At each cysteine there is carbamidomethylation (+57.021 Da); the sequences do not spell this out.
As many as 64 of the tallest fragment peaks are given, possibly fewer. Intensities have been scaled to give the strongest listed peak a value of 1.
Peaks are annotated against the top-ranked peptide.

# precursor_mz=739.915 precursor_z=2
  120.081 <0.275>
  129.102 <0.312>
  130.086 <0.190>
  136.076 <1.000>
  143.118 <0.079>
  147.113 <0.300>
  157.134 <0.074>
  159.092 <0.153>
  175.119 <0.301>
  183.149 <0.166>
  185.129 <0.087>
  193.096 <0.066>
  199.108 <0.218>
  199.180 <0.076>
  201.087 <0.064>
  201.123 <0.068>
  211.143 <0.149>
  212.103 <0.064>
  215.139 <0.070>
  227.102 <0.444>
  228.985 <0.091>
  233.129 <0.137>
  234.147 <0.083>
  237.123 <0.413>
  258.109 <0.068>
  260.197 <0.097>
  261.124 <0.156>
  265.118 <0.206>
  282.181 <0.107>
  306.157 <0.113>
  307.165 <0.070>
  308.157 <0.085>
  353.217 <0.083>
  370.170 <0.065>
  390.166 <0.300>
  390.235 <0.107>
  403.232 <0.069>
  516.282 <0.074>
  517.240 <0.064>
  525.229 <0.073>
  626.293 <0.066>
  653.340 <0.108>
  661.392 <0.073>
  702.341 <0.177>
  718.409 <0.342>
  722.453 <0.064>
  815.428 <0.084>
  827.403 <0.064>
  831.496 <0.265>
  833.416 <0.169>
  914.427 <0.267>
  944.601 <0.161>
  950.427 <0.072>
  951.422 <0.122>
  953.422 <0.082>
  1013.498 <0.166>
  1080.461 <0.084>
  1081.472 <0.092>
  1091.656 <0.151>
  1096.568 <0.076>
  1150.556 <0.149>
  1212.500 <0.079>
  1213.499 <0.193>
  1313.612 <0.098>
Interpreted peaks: 147.113 (y1 +K); 234.147 (y2 +S); 390.235 (y4 +GV); 661.392 (y7 +GTL); 718.409 (y8 +G); 831.496 (y9 +I); 1091.656 (y11 +FL); 129.102 (y1-H2O); 130.086 (y1-NH3); 212.103 (b3-H2O); 370.170 (b5-H2O); 517.240 (b6-H2O); 120.081 (immonium F)
Candidates, best first:
  AGTSAFLIGGTLGVSK (confidence 90%)
Modifications: none | Chemical formula: C66H111N17O21 | Theoretical neutral mass: 1477.8140 Da | Bonds covered: 7 of 15 | Neutral mass: 1477.815 Da

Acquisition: Recorded for this sample: organism: Metallosphaera javensis; material: whole cells; treatment: none (host monoculture). The protease here was trypsin. Setup: Orbitrap Exploris 480, HCD.